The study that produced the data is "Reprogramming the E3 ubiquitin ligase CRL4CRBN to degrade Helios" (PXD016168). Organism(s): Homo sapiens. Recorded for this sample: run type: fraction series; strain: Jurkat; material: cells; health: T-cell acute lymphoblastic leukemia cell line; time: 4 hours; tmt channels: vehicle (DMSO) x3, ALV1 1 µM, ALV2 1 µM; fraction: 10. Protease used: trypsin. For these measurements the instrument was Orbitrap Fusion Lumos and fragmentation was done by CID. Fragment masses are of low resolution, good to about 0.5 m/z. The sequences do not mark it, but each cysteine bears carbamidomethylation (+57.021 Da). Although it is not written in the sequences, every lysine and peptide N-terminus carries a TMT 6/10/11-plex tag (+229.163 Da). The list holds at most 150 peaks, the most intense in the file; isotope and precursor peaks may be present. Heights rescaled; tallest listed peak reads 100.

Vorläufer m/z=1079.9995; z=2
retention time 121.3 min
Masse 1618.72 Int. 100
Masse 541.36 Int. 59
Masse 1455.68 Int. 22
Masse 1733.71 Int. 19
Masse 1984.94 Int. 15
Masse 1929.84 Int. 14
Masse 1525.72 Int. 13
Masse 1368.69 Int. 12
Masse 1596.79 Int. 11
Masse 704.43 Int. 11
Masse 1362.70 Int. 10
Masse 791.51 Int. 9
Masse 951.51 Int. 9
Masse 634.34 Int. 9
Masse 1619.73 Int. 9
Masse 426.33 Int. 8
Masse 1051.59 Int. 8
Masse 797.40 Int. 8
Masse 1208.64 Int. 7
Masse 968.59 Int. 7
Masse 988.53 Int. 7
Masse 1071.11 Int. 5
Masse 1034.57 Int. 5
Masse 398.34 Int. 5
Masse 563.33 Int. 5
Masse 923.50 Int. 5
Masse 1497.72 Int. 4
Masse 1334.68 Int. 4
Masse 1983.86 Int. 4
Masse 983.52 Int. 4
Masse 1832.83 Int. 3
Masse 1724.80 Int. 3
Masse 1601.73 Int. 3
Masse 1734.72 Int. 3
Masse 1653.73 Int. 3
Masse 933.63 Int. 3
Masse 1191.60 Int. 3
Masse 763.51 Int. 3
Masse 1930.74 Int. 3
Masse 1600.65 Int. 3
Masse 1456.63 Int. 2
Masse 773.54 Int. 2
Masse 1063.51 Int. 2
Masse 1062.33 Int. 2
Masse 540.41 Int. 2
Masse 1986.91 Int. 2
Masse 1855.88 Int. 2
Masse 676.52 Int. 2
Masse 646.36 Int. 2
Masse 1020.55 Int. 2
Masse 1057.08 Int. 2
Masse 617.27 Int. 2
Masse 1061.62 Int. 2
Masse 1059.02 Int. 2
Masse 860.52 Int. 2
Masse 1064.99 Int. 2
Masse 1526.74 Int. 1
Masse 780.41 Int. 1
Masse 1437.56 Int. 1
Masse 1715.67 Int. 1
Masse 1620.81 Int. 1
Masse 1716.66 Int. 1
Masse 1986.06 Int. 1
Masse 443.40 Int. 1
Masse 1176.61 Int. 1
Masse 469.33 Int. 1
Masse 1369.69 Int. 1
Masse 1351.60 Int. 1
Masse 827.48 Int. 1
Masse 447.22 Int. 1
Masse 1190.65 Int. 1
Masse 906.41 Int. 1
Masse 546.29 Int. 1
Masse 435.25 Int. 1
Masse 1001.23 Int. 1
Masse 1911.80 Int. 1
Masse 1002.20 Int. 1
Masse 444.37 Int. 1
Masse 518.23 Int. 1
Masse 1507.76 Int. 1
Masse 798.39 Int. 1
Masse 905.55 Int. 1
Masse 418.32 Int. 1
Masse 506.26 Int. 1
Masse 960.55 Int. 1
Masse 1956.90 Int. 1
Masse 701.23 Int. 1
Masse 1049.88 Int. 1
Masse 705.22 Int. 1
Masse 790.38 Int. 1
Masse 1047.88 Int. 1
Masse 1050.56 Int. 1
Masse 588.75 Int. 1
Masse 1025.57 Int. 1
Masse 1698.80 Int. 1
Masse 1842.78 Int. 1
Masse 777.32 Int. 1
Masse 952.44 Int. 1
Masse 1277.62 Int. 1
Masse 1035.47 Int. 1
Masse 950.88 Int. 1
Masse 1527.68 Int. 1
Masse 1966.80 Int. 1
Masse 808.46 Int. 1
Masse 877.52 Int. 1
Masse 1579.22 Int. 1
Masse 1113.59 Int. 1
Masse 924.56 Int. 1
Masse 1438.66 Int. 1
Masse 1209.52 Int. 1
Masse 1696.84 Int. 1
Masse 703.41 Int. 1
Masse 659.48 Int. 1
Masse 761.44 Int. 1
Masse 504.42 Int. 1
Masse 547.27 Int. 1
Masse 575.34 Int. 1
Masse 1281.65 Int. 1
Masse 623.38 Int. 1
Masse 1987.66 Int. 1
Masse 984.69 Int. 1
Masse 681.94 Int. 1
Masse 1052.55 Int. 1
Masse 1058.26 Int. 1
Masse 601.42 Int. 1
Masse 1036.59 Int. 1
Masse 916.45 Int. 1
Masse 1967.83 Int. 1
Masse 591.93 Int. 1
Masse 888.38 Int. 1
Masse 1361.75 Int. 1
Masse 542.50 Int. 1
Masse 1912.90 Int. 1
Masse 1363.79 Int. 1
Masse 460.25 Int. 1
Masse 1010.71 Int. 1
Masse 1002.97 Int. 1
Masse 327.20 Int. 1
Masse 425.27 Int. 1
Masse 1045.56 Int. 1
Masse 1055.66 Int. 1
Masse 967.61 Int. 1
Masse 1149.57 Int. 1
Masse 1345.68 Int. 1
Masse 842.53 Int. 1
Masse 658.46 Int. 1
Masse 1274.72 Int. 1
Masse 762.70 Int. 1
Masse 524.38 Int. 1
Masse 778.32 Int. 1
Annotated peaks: a2 at 398.34, b2 at 426.33, b3 at 541.36, b3 M+1 at 542.50, y5 at 563.33, y6 at 634.34, a4 at 676.52, b4 at 704.43, a5 at 763.51, b5-H2O at 773.54, b5 at 791.51, y7 at 797.40, y7 M+1 at 798.39, a6 at 923.50, b6-H2O at 933.63, b6 at 951.51, b6 M+1 at 952.44, y8 at 983.52, y8 M+1 at 984.69, a7 at 1051.59, y9-NH3 at 1063.51, precursor-H2O 2+ at 1071.11, y10-NH3 at 1191.60, y10 at 1208.64, y10 M+1 at 1209.52, a9 at 1334.68, b9 at 1362.70, b9 M+1 at 1363.79, y11 at 1368.69, y11 M+1 at 1369.69, y12 at 1455.68, y12 M+1 at 1456.63, a10 at 1497.72, b10 at 1525.72, b10 M+1 at 1526.74, b11 at 1596.79, y13-H2O at 1600.65, y13-NH3 at 1601.73, y13 at 1618.72, y13 M+1 at 1619.73, b12 at 1653.73, b13 at 1724.80, y14 at 1733.71, y14 M+1 at 1734.72, y15 at 1832.83, b14 at 1855.88, b15 at 1984.94, b15 M+1 at 1986.06
Proposed peptide: PVDYSCQPWYAGAMER 99%
Share of listed intensity explained: 78%
Cleavages seen: 14 of 15
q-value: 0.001
Protein's organism: Homo sapiens
Stretches of unproven order: Q7-P8